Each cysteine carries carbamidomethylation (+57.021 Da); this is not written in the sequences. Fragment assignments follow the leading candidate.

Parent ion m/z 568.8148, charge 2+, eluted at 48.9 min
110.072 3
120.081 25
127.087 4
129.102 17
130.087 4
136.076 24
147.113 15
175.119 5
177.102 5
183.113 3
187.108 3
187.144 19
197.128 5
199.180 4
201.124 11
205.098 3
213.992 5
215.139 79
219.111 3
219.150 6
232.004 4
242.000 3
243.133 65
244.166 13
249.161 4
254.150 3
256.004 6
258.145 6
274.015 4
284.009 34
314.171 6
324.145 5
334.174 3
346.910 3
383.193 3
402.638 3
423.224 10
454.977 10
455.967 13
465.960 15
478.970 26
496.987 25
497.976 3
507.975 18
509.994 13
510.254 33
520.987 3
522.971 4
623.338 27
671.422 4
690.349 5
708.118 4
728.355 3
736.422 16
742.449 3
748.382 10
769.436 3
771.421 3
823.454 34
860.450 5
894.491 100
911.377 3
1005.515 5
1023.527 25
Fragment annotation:
y1 147.113
y3 423.224
y4 510.254
y5 623.338
y6 736.422
y7 823.454
y8 894.491
y9 1023.527
b2 243.133
b3 314.171
y1-H2O 129.102
y1-NH3 130.087
y2-H2O 258.145
y9-H2O 1005.515
b4-H2O 383.193
a2 215.139
int SL-H2O 183.113
int SL 201.124
immonium F 120.081
Candidate peptides:
  LEASLLSFEK (confidence 0.99)
PTMs: none; Chemical formula: C52H85N11O17; Calculated monoisotopic mass: 1135.6125 Da; Error: +2.2 ppm; Cleavages seen: 8 of 9; Measured neutral mass: 1135.615 Da

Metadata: The specimen is from Homo sapiens. How were the ions fragmented? By HCD.